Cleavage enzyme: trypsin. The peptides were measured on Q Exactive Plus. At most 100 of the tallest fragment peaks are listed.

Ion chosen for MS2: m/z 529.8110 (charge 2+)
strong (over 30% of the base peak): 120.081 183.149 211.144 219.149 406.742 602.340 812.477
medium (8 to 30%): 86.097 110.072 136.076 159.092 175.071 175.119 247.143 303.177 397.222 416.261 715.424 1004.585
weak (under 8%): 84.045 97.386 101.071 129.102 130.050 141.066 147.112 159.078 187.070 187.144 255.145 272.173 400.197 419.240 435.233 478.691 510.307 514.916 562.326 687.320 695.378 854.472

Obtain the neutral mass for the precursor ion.
It is 1057.607 Da, since (m/z − 1.00728) × 2 gives that value.

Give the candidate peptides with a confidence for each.
FVPLWIGAR, probability 99%

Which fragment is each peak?
  175.119 y1+ +R
  303.177 y3+ +GA
  416.261 y4+ +I
  602.340 y5+ +W
  715.424 y6+ +L
  812.477 y7+ +P
  406.742 y7++
  247.143 b2+ +FV
  219.149 a2+
  183.149 internal PL-CO
  211.144 internal PL
  397.222 internal PLW
  510.307 internal PLWI
  86.097 imm(L/I)
  120.081 imm(F)
  159.092 imm(W)

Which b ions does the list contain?
b2.